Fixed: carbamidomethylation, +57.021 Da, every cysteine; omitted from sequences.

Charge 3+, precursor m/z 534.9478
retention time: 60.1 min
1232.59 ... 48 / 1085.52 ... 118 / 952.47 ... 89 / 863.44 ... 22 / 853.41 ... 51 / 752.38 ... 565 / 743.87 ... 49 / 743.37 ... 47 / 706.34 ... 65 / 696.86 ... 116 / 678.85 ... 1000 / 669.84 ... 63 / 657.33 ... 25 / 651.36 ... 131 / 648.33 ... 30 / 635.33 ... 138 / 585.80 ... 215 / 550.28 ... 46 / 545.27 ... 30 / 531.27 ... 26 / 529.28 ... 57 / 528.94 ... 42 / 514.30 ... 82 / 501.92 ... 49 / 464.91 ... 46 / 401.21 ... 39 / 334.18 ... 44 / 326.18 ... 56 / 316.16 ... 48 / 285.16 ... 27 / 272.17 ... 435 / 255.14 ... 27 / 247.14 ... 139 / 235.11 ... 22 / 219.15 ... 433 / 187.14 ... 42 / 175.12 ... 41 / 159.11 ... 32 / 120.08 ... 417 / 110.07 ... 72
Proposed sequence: VFSVAITPDHLEPR, carrying a sodium ion in place of a proton (+21.982 Da) at an undetermined site
Estimated probability: 90%
Lower-ranked matches: -
Protein: Collagen alpha-1(VI) chain (Col6a1, D3ZUL3)
Location: 194-207
Protein's organism: Rattus norvegicus
Observed mass: 1601.822 Da
Explained peaks:
1232.59 ... 48 unknown / 1085.52 ... 118 unknown / 952.47 ... 89 b9 / 863.44 ... 22 unknown / 853.41 ... 51 unknown / 752.38 ... 565 y13²⁺ / 743.87 ... 49 y13-NH3²⁺ / 743.37 ... 47 y13-H2O²⁺ / 706.34 ... 65 unknown / 696.86 ... 116 unknown / 678.85 ... 1000 y12²⁺ / 669.84 ... 63 y12-H2O²⁺ / 657.33 ... 25 b12-H2O²⁺ / 651.36 ... 131 y5 / 648.33 ... 30 unknown / 635.33 ... 138 y11²⁺ / 585.80 ... 215 y10²⁺ / 550.28 ... 46 y9²⁺ / 545.27 ... 30 b10²⁺ / 531.27 ... 26 unknown / 529.28 ... 57 p-NH3³⁺ / 528.94 ... 42 p-H2O³⁺ / 514.30 ... 82 y4 / 501.92 ... 49 y13³⁺ / 464.91 ... 46 unknown / 401.21 ... 39 y3 / 334.18 ... 44 b3 / 326.18 ... 56 y5²⁺ / 316.16 ... 48 b3-H2O / 285.16 ... 27 unknown / 272.17 ... 435 y2 / 255.14 ... 27 y2-NH3 / 247.14 ... 139 b2 / 235.11 ... 22 int FS / 219.15 ... 433 a2 / 187.14 ... 42 unknown / 175.12 ... 41 y1 / 159.11 ... 32 unknown / 120.08 ... 417 immonium F / 110.07 ... 72 immonium H

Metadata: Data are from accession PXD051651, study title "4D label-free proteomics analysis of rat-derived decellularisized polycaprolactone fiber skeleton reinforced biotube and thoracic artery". Sample from Rattus norvegicus. Decellularized scaffolds trypsin-digested; peptides separated on EASY-nLC 1000 nano-UHPLC, NSI ionization, analysed label-free (4D) on Orbitrap Exploris 480. Sample details: material: decellularized polycaprolactone fiber reinforced biotube. The proteins underwent trypsin digestion. The peptide ions were fragmented by HCD.